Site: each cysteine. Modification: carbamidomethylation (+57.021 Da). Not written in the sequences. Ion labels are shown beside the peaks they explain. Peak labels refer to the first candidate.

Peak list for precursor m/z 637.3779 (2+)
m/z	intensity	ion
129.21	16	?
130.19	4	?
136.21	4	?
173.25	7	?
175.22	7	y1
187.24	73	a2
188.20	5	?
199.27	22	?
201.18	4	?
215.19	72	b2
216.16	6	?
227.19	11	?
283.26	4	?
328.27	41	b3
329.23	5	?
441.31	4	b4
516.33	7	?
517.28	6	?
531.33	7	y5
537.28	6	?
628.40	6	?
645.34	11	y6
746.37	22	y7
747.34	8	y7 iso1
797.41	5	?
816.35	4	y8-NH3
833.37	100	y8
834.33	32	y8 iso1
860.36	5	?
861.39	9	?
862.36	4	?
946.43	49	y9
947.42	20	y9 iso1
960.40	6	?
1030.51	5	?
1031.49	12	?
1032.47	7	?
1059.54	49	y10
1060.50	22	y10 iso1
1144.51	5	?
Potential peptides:
- TILISTNGSVIR, 99%
Modified residues: none
Molecular formula: C55H100N16O18
Calculated mass: 1272.7402 Da
Bonds covered: 7 of 11
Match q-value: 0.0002
From protein: WD repeat-containing protein 82 (Wdr82, Q9VLN1)
Taxon: Drosophila melanogaster

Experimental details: The study's record names Drosophila melanogaster and Homo sapiens. Digested with trypsin. Instrument used: Orbitrap Fusion. Fragments were measured at unit resolution, so match them within 0.5 m/z.